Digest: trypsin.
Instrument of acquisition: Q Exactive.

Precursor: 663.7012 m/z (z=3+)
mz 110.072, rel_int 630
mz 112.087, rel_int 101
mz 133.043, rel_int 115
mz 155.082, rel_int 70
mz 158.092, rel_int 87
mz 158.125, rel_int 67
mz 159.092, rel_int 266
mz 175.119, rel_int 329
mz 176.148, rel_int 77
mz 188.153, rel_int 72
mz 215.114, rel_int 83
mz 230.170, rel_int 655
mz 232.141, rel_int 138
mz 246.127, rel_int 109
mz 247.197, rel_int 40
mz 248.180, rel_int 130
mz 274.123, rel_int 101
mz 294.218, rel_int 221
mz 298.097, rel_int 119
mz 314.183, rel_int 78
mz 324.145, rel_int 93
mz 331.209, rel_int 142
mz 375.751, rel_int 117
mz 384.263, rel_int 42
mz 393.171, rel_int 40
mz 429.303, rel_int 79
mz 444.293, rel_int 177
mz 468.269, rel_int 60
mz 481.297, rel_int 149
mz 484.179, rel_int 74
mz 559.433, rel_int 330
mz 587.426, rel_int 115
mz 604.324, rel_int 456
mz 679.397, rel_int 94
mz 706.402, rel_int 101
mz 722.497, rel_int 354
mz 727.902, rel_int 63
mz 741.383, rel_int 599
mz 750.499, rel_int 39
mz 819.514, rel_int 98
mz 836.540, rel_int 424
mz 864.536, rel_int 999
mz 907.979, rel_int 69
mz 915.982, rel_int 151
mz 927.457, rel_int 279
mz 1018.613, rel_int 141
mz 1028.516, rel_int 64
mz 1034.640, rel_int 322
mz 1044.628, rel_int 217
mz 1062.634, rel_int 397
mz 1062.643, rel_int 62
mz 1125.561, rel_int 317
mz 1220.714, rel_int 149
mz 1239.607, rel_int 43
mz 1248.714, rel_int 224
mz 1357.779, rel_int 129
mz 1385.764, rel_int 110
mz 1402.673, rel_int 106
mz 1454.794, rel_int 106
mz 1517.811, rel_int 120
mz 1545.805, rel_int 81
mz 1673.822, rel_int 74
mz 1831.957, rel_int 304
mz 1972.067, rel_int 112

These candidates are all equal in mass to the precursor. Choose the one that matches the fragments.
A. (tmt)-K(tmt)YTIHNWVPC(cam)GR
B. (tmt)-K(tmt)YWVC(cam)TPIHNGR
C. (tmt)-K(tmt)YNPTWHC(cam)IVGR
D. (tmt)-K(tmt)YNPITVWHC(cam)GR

Answer C: (tmt)-K(tmt)YNPTWHC(cam)IVGR. Series b and y, matched ions: 9 for A, 9 for B, 20 for C and 13 for D.

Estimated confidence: confident, 99%
Ions assigned: 175.119: y(1) +R, 232.141: y(2) +G, 331.209: y(3) +V, 444.293: y(4) +I, 604.324: y(5) +C(cam), 741.383: y(6) +H, 927.457: y(7) +W, 1028.516: y(8) +T, 1125.561: y(9) +P, 1239.607: y(10) +N, 1402.673: y(11) +Y, 587.426: b(1) +(tmt)-K(tmt), 294.218: b(1)++, 375.751: b(2)++ +Y, 864.536: b(3) +N, 481.297: b(4)++ +P, 1062.634: b(5) +T, 1248.714: b(6) +W, 1385.764: b(7) +H, 1545.805: b(8) +C(cam), 158.092: y(1)-NH3, 215.114: y(2)-NH3, 314.183: y(3)-NH3, 1044.628: b(5)-H2O, 559.433: a(1), 722.497: a(2), 836.540: a(3), 1034.640: a(5), 1220.714: a(6), 1357.779: a(7), 1517.811: a(8), 246.127: internal C(cam)I-CO, 274.123: internal C(cam)I, 298.097: internal HC(cam), 324.145: internal WH, 484.179: internal WHC(cam), 110.072: H immonium, 112.087: R-NH3 immonium, 133.043: C(cam) immonium, 159.092: W immonium, 230.170: cleaved tag